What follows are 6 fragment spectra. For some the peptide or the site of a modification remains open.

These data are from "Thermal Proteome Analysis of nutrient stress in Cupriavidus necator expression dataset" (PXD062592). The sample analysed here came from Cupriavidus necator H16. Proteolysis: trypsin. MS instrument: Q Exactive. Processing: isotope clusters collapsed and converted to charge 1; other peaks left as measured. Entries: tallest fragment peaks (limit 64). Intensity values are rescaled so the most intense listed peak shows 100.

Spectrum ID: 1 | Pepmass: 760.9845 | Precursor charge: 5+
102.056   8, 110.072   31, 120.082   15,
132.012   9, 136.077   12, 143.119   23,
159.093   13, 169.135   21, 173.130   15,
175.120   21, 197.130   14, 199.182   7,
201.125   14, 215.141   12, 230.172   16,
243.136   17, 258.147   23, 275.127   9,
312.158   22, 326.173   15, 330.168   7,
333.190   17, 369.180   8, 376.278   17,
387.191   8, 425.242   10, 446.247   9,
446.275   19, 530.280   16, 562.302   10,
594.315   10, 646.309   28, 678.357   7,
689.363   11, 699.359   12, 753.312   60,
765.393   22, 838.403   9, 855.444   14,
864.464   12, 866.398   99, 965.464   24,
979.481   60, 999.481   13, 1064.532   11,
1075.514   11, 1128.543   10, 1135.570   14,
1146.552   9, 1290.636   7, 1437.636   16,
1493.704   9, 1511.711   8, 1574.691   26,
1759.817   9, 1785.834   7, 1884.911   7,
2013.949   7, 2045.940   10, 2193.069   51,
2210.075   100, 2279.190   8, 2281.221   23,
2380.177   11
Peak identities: none
Potential peptides: not identified

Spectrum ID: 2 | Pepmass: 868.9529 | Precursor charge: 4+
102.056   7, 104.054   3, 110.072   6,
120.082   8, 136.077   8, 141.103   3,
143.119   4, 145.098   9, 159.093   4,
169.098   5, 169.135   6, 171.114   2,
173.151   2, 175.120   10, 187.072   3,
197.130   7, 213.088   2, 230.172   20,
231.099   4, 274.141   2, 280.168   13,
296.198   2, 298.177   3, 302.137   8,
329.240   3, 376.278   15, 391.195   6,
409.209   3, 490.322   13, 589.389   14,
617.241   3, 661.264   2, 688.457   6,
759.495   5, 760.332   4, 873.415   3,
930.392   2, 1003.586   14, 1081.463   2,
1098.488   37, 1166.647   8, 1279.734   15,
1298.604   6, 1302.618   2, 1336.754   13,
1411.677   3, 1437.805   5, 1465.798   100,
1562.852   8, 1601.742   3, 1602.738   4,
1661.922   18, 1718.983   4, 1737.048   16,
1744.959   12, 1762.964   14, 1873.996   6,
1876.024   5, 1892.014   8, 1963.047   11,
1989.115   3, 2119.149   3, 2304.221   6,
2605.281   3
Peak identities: 175.12 y1+ +R, 391.20 y3+ +SQ(deam), 930.39 y7+, 1098.49 y9+ +PA, 1298.60 y11+ +TV, 1411.68 y12+ +I, 1003.59 b5+, 1166.65 b6+ +Y, 1279.73 b7+ +L, 1336.75 b8+ +G, 1465.80 b9+ +E, 1562.85 b10+ +P, 1661.92 b11+ +V, 1762.96 b12+ +T, 1892.01 b13+ +E, 1963.05 b14+ +A, 1081.46 y9-NH3+, 1744.96 b12-H2O+, 1874.00 b13-H2O+, 1437.81 a9+, 141.10 int PA-CO, 143.12 int LG-CO, 169.10 int PA, 169.14 int PV-CO, 171.11 int LG, 187.07 int GE, 197.13 int PV, 213.09 int TE-H2O, 231.10 int TE, 280.17 int PVT-H2O, 298.18 int PVT, 302.14 int TAE, 102.06 imm E, 120.08 imm F, 136.08 imm Y, 230.17 intact tag
Potential peptides:
1. (tmt)-K(tmt)TAEDYLGEPVTEAVITVPAYFNDSQ(deam)R [strong]
Calculated monoisotopic mass: 3471.7815 Da | Matched intensity: 73% | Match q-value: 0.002 | Order not shown by the fragments: K1-D5, T17-V18, P19-A20, Y21-D24, S25-Q26

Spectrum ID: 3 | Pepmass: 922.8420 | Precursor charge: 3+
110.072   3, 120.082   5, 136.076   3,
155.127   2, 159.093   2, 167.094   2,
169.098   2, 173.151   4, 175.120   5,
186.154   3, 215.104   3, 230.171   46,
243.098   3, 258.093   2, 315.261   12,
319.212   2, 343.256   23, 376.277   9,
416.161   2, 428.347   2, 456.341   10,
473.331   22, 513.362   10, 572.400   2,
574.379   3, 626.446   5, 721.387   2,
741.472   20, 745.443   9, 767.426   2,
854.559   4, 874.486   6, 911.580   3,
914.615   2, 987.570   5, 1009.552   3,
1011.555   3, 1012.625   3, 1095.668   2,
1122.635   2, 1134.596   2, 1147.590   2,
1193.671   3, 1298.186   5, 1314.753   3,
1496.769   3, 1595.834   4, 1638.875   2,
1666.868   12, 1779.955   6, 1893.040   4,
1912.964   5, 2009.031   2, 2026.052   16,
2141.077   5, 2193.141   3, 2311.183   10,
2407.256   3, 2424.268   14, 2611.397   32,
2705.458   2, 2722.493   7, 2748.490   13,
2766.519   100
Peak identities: none
Potential peptides: none found

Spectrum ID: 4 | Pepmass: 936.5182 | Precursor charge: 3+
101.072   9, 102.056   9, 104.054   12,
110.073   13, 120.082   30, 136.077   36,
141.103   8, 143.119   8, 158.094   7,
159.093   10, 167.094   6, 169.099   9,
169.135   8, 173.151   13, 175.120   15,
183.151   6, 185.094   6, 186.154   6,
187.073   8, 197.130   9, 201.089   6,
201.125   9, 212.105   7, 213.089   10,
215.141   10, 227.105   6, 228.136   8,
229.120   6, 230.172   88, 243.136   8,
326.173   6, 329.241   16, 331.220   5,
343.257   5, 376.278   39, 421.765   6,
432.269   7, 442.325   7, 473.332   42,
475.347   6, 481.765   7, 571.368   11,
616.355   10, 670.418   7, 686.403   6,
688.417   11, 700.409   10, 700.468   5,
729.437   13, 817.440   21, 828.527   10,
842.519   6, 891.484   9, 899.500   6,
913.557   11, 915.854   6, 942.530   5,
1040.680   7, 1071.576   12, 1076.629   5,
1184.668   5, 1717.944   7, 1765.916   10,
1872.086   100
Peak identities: 175.12 y1+ +R, 700.47 y4+ +PAK(tmt), 828.53 y6+ +GA, 1040.68 y8+ +LV, 670.42 y11++ +GEI, 331.22 b1+ +(tmt)-T, 432.27 b2+ +T, 616.36 b4+ +PS, 729.44 b5+ +I, 842.52 b6+ +I, 913.56 b7+ +A, 1076.63 b8+ +Y, 158.09 y1-NH3+, 102.06 imm E, 104.05 imm M, 136.08 imm Y, 230.17 intact tag
Potential peptides:
1. (tmt)-TTPSIIAYM(ox)EDGEILVGAPAK(tmt)R selected as M+1 [very strong]
Calculated monoisotopic mass: 2805.5352 Da | Matched intensity: 31% | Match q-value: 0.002 | Order not shown by the fragments: P3-S4, M9-D11, G12-I14, L15-V16, G17-A18, P19-K21

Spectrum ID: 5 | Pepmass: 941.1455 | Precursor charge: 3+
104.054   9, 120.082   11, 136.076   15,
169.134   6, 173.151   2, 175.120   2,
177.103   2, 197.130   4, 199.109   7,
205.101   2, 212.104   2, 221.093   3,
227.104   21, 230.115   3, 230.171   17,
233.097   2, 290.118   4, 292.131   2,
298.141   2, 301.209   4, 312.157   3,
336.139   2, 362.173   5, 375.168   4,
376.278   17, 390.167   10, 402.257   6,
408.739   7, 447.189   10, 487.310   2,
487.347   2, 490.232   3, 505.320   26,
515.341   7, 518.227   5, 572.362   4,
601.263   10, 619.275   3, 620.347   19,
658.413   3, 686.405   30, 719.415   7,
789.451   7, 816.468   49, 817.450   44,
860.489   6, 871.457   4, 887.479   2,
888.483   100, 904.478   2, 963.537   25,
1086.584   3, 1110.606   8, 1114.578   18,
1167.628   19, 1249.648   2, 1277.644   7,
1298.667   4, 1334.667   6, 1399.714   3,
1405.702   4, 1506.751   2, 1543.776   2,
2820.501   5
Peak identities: 376.28 y1+ +K(tmt), 505.32 y2+ +E, 620.35 y3+ +D, 719.42 y4+ +V, 816.47 y5+ +P, 408.74 y5++, 963.54 y6+ +F, 1110.61 y7+ +F, 1167.63 y8+ +G, 1543.78 y12+, 301.21 b1+ +(tmt)-A, 402.26 b2+ +T, 515.34 b3+ +I, 572.36 b4+ +G, 686.41 b5+ +N, 817.45 b6+ +M, 888.48 b7+ +A, 1114.58 b9+ +PE, 1277.64 b10+ +Y, 1334.67 b11+ +G, 1405.70 b12+ +A, 1506.75 b13+ +T, 487.31 y2-H2O+, 871.46 b7-NH3+, 487.35 a3+, 658.41 a5+, 789.45 a6+, 860.49 a7+, 1086.58 a9+, 1249.65 a10+, 169.13 int PV-CO, 197.13 int PV, 199.11 int PE-CO, 212.10 int GAT-H2O, 221.09 int YG, 227.10 int PE, 230.12 int GAT, 292.13 int YGA, 298.14 int APE, 312.16 int PVD, 390.17 int PEY, 447.19 int PEYG, 518.23 int PEYGA, 619.28 int PEYGAT, 104.05 imm M, 120.08 imm F, 136.08 imm Y, 230.17 intact tag
Potential peptides:
1. (tmt)-ATIGNMAPEYGATM(ox)GFFPVDEK(tmt) selected as M+1 [strong]
Calculated monoisotopic mass: 2819.3916 Da | Matched intensity: 91% | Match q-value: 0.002 | Order not shown by the fragments: P8-E9

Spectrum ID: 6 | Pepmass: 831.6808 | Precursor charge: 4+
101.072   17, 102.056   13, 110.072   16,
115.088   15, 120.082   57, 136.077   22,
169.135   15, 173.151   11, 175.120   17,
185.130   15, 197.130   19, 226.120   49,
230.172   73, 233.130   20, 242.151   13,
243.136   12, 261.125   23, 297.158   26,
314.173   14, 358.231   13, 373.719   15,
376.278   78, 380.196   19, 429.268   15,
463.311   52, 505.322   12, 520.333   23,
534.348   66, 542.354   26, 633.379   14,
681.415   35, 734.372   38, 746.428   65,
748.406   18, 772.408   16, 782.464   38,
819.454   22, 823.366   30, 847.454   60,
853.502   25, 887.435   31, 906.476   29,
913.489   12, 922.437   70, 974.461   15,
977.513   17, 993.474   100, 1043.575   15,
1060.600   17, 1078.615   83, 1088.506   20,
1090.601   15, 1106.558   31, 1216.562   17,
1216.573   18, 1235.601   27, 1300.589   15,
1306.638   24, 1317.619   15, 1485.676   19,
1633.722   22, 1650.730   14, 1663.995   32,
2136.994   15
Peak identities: 376.28 y1+ +K(tmt), 463.31 y2+ +S, 534.35 y3+ +A, 681.42 y4+ +F, 782.46 y5+ +T, 853.50 y6+ +A, 1078.62 y8+ +PQ, 358.23 b1+ +(tmt)-Q, 429.27 b2+ +A, 542.35 b3+ +I, 772.41 b5+ +DD, 887.44 b6+ +D, 974.46 b7+ +S, 1088.51 b8+ +N, 1216.56 b9+ +Q, 1317.62 b10+ +T, 1060.60 y8-H2O+, 1300.59 b10-NH3+, 1485.68 b12-NH3+, 242.15 int VAA, 297.16 int PQA, 101.07 imm Q, 120.08 imm F, 230.17 intact tag
Potential peptides:
1. (tmt)-QAIDDDSNQTGQM(ox)VAALAGLPQATFASK(tmt) selected as M+1 [very strong]
Calculated monoisotopic mass: 3321.6917 Da | Matched intensity: 43% | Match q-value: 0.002 | Order not shown by the fragments: G11-L20, P21-Q22